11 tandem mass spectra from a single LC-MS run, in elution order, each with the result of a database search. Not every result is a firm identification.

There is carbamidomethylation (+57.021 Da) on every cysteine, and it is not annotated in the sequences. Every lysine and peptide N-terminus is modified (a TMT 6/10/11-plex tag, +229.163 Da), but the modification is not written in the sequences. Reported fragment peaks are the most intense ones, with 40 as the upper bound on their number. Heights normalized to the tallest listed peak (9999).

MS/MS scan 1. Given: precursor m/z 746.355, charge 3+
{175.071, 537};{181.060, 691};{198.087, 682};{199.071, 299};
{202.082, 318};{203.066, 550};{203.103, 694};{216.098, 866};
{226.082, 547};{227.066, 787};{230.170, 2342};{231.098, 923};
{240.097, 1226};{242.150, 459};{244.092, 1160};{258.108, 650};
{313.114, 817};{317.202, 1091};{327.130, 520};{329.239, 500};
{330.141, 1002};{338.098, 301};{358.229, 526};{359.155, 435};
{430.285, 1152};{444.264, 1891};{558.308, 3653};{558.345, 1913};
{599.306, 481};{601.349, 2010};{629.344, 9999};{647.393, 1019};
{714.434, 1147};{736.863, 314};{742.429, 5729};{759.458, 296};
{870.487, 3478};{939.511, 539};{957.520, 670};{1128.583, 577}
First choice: VDNALQSGNSQESVTEQDS
Confidence: probable, 90%
Ions assigned:
mz,ion
329.239,b1
444.264,b2
558.308,b3
629.344,b4
742.429,b5
870.487,b6
957.520,b7
1128.583,b9
203.066,y2-18
939.511,b7-18
601.349,a4
714.434,a5
198.087,internal QS-18
202.082,internal NS
203.103,internal TE-28
216.098,internal QS
231.098,internal TE
240.097,internal QE-18
242.150,internal LQ
244.092,internal QD
258.108,internal QE
330.141,internal NSQ
359.155,internal TEQ
230.170,intact tag

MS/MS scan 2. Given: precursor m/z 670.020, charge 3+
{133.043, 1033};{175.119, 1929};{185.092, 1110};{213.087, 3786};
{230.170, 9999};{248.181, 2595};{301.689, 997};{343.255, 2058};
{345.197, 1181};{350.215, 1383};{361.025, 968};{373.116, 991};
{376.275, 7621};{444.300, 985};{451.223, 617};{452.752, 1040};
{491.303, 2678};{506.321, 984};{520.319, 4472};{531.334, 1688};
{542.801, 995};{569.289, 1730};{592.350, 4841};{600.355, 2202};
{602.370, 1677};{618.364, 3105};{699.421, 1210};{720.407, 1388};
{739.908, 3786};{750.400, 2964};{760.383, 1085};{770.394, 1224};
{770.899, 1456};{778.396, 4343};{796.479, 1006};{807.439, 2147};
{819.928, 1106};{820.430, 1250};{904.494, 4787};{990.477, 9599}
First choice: LTSSCPDLPSQTDK picked at isotope +1
Confidence: secure, 99%
Ions assigned:
mz,ion
376.275,y1
491.303,y2
592.350,y3
720.407,y4
807.439,y5
904.494,y6
452.752,y6^2
343.255,b1
444.300,b2
531.334,b3
618.364,b4
778.396,b5
990.477,b7
600.355,b4-18
760.383,b5-18
750.400,a5
185.092,internal PS
213.087,internal PD
373.116,internal CPD
133.043,immonium C(cam)
230.170,intact tag

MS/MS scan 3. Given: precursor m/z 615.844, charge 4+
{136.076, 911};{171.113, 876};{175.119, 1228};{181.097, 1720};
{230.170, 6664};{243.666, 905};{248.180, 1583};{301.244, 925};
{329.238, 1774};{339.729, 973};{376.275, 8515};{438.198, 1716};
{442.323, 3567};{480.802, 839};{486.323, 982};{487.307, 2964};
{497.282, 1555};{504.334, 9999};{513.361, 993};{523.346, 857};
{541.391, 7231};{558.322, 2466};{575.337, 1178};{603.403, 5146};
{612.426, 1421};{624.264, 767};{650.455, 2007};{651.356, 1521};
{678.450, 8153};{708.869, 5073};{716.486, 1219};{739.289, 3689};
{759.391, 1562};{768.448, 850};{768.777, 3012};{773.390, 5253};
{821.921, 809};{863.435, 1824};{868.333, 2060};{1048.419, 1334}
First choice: VLVHPPQDGEDEPTLVQK picked at isotope +1
Confidence: secure, 99%
Ions assigned:
mz,ion
376.275,y1
504.334,y2
603.403,y3
716.486,y4
329.238,b1
442.323,b2
541.391,b3
678.450,b4
339.729,b4^2
558.322,b8^2
651.356,b10^2
708.869,b11^2
773.390,b12^2
821.921,b13^2
486.323,y2-18
487.307,y2-17
863.435,b14-18^2
301.244,a1
650.455,a4
438.198,internal PPQD
624.264,internal PPQDGE
230.170,intact tag

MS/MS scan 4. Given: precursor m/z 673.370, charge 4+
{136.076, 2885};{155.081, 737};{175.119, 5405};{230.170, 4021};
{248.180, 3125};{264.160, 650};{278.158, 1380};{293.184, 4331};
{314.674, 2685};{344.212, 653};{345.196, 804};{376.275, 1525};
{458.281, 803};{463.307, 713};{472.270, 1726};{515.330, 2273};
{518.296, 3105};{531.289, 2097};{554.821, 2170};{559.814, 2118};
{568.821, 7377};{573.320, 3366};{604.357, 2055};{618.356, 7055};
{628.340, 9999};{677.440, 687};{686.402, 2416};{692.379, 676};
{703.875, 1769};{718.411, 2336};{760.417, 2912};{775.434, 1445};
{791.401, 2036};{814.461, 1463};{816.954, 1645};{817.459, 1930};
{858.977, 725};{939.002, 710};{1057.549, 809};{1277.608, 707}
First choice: NQTLQNEILGHTPRVEDVLQR picked at isotope +1
Confidence: secure, 99%
Ions assigned:
mz,ion
175.119,y1
515.330,y4
703.875,y12^2
760.417,y13^2
816.954,y14^2
344.212,b1
472.270,b2
573.320,b3
686.402,b4
814.461,b5
1057.549,b7
230.170,intact tag
817.459,y14^2 M+1

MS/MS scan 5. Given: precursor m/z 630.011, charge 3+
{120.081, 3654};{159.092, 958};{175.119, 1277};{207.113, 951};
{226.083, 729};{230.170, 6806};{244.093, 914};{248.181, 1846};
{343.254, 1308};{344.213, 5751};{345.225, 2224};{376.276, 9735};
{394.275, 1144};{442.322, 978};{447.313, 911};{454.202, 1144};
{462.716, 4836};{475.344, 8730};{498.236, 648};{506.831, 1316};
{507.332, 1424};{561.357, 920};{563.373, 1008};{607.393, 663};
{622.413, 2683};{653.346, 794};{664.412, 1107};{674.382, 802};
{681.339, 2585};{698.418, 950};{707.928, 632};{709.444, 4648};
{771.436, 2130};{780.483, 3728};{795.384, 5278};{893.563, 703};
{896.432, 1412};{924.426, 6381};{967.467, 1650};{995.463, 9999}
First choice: NPE(-18.01)ENEAIASFVK
Confidence: uncertain, 45%
Competing matches: NPEE(-18.01)NEAIASFVK - uncertain, 45%
The doubt is over which residue is modified.
Ions assigned, assuming the first:
mz,ion
376.276,y1
475.344,y2
622.413,y3
709.444,y4
780.483,y5
893.563,y6
344.213,b1
681.339,b4
795.384,b5
924.426,b6
995.463,b7
653.346,a4
896.432,a6
967.467,a7
226.083,internal EN-18
244.093,internal EN
120.081,immonium F
230.170,intact tag

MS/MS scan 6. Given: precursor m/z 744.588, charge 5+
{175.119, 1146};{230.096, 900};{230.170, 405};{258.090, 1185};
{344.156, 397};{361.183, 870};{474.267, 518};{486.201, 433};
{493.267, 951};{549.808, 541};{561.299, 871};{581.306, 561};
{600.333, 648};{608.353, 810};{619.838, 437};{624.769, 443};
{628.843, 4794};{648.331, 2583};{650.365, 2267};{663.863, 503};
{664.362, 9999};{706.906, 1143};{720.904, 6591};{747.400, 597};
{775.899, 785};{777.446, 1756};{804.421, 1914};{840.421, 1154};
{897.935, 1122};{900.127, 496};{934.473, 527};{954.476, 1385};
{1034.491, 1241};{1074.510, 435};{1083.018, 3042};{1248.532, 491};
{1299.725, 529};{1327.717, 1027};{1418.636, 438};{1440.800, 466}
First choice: NIRENEITGALLPCLDESRFENLGVSSLGER picked at isotope +1
Confidence: secure, 99%
Ions assigned:
mz,ion
175.119,y1
361.183,y3
474.267,y4
561.299,y5
648.331,y6
747.400,y7
804.421,y8
775.899,y14^2
840.421,y15^2
897.935,y16^2
954.476,y17^2
1034.491,y18^2
1083.018,y19^2
493.267,b6^2
549.808,b7^2
600.333,b8^2
628.843,b9^2
1327.717,b10
664.362,b10^2
1440.800,b11
720.904,b11^2
777.446,b12^2
934.473,b22^3
344.156,y3-17
1074.510,y19-17^2
619.838,b9-18^2
1299.725,a10
230.096,internal PC-28
258.090,internal PC
486.201,internal PCLD
230.170,intact tag

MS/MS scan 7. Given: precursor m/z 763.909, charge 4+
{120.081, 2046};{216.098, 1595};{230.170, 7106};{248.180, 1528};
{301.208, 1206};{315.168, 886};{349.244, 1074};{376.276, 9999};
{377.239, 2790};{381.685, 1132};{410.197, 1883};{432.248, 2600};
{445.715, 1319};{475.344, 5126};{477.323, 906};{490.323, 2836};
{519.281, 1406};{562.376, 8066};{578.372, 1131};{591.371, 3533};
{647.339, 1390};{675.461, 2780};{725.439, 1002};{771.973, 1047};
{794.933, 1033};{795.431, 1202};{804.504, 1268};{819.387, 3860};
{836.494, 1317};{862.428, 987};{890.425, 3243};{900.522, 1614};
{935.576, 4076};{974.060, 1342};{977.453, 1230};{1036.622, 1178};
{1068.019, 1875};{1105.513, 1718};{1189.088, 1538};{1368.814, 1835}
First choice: AMSQDGASQFQEVIRQELELSVK picked at isotope +1
Confidence: secure, 99%
Ions assigned:
mz,ion
376.276,y1
475.344,y2
562.376,y3
675.461,y4
804.504,y5
771.973,y11^2
836.494,y12^2
900.522,y13^2
974.060,y14^2
301.208,b1
432.248,b2
519.281,b3
647.339,b4
819.387,b6
890.425,b7
977.453,b8
1105.513,b9
1068.019,b17^2
1189.088,b19^2
862.428,a7
216.098,internal SQ
120.081,immonium F
230.170,intact tag

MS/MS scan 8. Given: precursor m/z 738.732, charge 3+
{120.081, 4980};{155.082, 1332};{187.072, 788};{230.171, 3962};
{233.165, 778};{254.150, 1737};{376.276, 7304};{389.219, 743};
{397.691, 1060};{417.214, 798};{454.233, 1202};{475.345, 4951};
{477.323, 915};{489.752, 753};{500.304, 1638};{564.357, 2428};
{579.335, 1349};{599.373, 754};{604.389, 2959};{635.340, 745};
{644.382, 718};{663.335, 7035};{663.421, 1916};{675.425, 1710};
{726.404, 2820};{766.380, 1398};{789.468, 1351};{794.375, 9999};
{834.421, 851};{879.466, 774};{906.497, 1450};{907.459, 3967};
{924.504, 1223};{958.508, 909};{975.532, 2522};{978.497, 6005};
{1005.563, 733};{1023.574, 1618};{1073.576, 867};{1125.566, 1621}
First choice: MTSNMLAFLGENAEVK picked at isotope +1
Confidence: secure, 99%
Ions assigned:
mz,ion
376.276,y1
475.345,y2
604.389,y3
675.425,y4
789.468,y5
975.532,y7
663.335,b4
794.375,b5
907.459,b6
978.497,b7
1125.566,b8
958.508,y7-17
635.340,a4
766.380,a5
879.466,a6
187.072,internal GE
389.219,internal AFLG
120.081,immonium F
230.171,intact tag

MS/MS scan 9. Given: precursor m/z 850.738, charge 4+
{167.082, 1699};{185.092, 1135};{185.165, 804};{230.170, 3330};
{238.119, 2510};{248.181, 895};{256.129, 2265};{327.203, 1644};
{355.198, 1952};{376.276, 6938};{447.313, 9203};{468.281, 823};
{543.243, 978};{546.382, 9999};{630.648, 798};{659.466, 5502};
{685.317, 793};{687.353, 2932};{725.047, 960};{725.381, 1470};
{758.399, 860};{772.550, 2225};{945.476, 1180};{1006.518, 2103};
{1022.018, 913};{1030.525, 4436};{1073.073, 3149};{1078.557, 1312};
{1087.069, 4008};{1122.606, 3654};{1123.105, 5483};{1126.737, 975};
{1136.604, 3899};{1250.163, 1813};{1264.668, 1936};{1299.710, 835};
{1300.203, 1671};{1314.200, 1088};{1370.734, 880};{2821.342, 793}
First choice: RAFSEADMERPLQELGLVPSAVLIVAK picked at isotope +2
Confidence: probable, 90%
Ions assigned:
mz,ion
376.276,y1
447.313,y2
546.382,y3
659.466,y4
772.550,y5
1126.737,y9
1006.518,b7
945.476,b14^2
630.648,b14^3
1030.525,b16^2
687.353,b16^3
1087.069,b17^2
725.047,b17^3
1136.604,b18^2
1022.018,b16-17^2
1078.557,b17-17^2
167.082,internal PS-18
185.092,internal PS
238.119,internal PSA-18
256.129,internal PSA
355.198,internal VPSA
468.281,internal PSAVL
230.170,intact tag
725.381,b17^3 M+1

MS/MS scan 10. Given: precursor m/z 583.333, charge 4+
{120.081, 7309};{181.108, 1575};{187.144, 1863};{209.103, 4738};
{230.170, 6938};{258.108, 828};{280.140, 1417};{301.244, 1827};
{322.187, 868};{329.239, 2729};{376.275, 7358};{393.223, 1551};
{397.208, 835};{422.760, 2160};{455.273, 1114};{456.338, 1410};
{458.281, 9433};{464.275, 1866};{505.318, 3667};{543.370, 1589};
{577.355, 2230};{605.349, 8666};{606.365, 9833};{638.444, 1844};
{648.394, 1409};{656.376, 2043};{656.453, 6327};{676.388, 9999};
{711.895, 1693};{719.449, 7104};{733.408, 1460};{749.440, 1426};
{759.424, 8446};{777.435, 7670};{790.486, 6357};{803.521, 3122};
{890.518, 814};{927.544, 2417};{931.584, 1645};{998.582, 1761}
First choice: VEFATLQEALAHALTEK picked at isotope +1
Confidence: probable, 95%
Ions assigned:
mz,ion
376.275,y1
505.318,y2
606.365,y3
719.449,y4
790.486,y5
927.544,y6
464.275,y6^2
998.582,y7
656.376,y10^2
329.239,b1
458.281,b2
605.349,b3
676.388,b4
777.435,b5
890.518,b6
455.273,y6-18^2
711.895,y11-17^2
759.424,b5-18
301.244,a1
577.355,a3
648.394,a4
749.440,a5
181.108,internal AH-28
209.103,internal AH
258.108,internal QE
280.140,internal AHA
322.187,internal LAH
393.223,internal ALAH
120.081,immonium F
230.170,intact tag

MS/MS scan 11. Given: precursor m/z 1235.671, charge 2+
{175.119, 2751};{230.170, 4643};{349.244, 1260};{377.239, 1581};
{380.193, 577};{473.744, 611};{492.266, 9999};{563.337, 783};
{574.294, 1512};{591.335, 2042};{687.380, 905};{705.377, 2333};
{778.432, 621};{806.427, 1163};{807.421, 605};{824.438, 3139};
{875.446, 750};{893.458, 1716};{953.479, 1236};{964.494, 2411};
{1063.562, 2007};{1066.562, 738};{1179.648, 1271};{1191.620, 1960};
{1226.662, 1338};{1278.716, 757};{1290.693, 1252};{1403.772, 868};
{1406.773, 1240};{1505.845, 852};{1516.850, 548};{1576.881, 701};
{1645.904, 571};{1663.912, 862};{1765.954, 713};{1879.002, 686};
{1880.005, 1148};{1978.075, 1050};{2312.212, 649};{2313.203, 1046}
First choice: FDVNTSAVQVLIEHIGNLDR picked at isotope +1
Confidence: secure, 99%
Ions assigned:
mz,ion
175.119,y1
574.294,y5
687.380,y6
824.438,y7
953.479,y8
1066.562,y9
1179.648,y10
1278.716,y11
1406.773,y12
1505.845,y13
1576.881,y14
1663.912,y15
1879.002,y17
1978.075,y18
377.239,b1
492.266,b2
591.335,b3
705.377,b4
806.427,b5
893.458,b6
964.494,b7
1063.562,b8
1191.620,b9
1290.693,b10
1403.772,b11
1516.850,b12
1645.904,b13
875.446,b6-18
349.244,a1
563.337,a3
778.432,a5
1226.662,prec-17^2
380.193,internal IEH
230.170,intact tag
1880.005,y17 M+1

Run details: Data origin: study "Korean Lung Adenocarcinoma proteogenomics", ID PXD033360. Sample source (organism): Homo sapiens. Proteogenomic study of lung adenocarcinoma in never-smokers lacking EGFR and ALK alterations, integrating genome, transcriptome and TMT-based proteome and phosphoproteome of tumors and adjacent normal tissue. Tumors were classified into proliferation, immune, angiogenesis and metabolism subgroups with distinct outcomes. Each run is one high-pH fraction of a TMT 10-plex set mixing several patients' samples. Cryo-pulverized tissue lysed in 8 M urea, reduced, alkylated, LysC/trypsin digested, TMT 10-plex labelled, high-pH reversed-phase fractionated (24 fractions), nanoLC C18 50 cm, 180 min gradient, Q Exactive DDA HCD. Recorded for this sample: material: lung tissue; clinical group: never-smoker lung adenocarcinoma without EGFR or ALK alteration; extract: tryptic peptides, high-pH reversed-phase fraction, global proteome; fraction: 14. Digestion enzyme: trypsin. Spectra were recorded on Q Exactive using HCD fragmentation.